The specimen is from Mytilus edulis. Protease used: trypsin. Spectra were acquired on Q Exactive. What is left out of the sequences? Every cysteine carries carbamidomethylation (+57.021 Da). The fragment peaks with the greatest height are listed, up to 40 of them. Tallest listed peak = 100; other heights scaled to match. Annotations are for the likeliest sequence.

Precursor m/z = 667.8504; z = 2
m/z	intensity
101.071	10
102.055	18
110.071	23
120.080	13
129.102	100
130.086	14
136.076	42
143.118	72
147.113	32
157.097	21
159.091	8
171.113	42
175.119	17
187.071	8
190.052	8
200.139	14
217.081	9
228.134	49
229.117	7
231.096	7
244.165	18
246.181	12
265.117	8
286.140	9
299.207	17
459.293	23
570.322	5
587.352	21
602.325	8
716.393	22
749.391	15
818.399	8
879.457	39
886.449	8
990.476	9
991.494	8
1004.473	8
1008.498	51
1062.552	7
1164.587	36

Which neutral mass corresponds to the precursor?
First m/z − 1.00728, then × 2: 1333.686 Da.

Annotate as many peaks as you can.
101.071 (immonium Q), 102.055 (immonium E), 129.102 (y1-H2O), 130.086 (y1-NH3), 136.076 (immonium Y), 143.118 (a2), 147.113 (y1), 157.097 (int VG), 171.113 (b2), 200.139 (a3), 228.134 (b3), 229.117 (int VE), 246.181 (y2), 286.140 (int GVE), 459.293 (y5), 570.322 (y6-NH3), 587.352 (y6), 716.393 (y7), 879.457 (y8), 1008.498 (y9), 1164.587 (y11)

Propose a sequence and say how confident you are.
AVGVEYEQGGVVK
Estimated probability: 99%
Close rivals: none close

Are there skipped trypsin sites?
No missed sites.

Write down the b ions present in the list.
b2 and b3.

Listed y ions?
y1, y2, y5, y6, y7, y8, y9 and y11.

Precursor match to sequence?
Computed m/z 667.8512, giving -1.1 ppm error.